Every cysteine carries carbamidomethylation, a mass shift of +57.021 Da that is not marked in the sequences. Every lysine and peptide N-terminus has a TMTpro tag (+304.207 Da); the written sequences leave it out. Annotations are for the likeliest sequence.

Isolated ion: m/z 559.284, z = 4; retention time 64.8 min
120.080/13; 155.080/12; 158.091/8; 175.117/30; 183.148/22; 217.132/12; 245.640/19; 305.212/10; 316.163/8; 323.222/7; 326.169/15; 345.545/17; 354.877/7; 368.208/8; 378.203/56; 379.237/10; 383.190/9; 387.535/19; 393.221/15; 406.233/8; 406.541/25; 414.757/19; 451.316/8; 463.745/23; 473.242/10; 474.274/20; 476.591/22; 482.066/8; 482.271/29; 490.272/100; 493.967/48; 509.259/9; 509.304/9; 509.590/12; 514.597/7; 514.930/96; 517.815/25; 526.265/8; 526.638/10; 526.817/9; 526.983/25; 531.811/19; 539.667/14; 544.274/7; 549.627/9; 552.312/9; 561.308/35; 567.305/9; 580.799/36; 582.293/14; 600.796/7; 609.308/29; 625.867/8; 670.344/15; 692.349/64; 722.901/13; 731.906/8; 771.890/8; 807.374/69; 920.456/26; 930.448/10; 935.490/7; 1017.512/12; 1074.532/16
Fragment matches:
| m/z | ion |
|---|---|
| 175.117 | y1 +R |
| 393.221 | y3 +FA |
| 490.272 | y4 +P |
| 245.640 | y4²⁺ |
| 561.308 | y5 +A |
| 692.349 | y6 +M |
| 807.374 | y7 +D |
| 920.456 | y8 +L |
| 1017.512 | y9 +P |
| 509.259 | y9²⁺ |
| 1074.532 | y10 +G |
| 463.745 | b5²⁺ |
| 580.799 | b7²⁺ +PH |
| 387.535 | b7³⁺ |
| 609.308 | b8²⁺ +G |
| 406.541 | b8³⁺ |
| 476.591 | b10³⁺ +PL |
| 771.890 | b11²⁺ +D |
| 514.930 | b11³⁺ |
| 582.293 | b13³⁺ +MA |
| 158.091 | y1-NH3 |
| 473.242 | y4-NH3 |
| 379.237 | b4-H3PO4²⁺ |
| 414.757 | b5-H3PO4²⁺ |
| 531.811 | b7-H3PO4²⁺ |
| 600.796 | b8-NH3²⁺ |
| 722.901 | b11-H3PO4²⁺ |
| 155.080 | internal GP |
| 316.163 | internal APF |
| 326.169 | internal PLD |
| 383.190 | internal GPLD |
| 120.080 | immonium F |
| 305.212 | tag ion |
First choice: RRAS[+79.9663]APHGPLDMAPFAR
Estimated confidence: very strong
Chemical formula: C88[13C]7H154N29[15N]2O27PS; Intensity explained: 65%; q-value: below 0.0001; Species: Homo sapiens

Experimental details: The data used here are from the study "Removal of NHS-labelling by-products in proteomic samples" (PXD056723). Species in the dataset: Homo sapiens and Bos taurus. The sample: strain: Expi293; material: cell line tryptic peptides; treatment: pooled quench conditions; extract: phosphopeptide enriched (Zr IMAC); pooled channels: Tris, hydroxylamine, methylamine quench. The protease here was trypsin. Peptides were fragmented with HCD and the spectra were recorded on Orbitrap Ascend.